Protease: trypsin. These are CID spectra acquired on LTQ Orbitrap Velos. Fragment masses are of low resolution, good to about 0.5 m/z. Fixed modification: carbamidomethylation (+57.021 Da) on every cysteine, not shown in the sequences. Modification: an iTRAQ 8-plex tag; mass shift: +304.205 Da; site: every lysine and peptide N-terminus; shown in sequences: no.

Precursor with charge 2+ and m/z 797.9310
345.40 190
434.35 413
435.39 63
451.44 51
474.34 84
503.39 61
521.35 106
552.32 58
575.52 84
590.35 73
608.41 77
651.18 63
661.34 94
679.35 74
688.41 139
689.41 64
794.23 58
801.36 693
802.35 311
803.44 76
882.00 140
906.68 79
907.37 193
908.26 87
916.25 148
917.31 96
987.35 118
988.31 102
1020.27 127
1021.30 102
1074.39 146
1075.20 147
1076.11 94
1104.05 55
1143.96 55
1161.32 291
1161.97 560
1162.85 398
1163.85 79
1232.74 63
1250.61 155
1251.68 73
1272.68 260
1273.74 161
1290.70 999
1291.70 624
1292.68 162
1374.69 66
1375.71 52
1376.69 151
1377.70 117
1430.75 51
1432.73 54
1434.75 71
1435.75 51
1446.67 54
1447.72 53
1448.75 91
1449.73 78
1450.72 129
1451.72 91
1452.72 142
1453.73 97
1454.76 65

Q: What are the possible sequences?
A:
- ESSADILTEIGR - 99%

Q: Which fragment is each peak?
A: y4 474.34, y6 688.41, y7 801.36, y8 916.25, y9 987.35, y10 1074.39, y11 1161.32, b1 434.35, b2 521.35, b3 608.41, b4 679.35, b5 794.23, b6 907.37, b7 1020.27, b9 1250.61, b3-H2O 590.35, b4-H2O 661.34, a4 651.18, b1 13C 435.39, y6 13C 689.41, y7 13C 802.35, b6 13C 908.26, y8 13C 917.31, b7 13C 1021.30, b9 13C 1251.68

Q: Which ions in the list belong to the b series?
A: b1, b2, b3, b4, b5, b6, b7 and b9.

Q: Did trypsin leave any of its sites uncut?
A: None were missed.

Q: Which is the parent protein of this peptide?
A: Voltage-gated monoatomic cation channel TMEM109 (Tmem109, Q6AYQ4, Rattus norvegicus), residues 48 to 59.

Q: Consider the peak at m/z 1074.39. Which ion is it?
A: The annotation at m/z 1074.39 is y10, which stands for the last 10 residues (SADILTEIGR), charge 1+.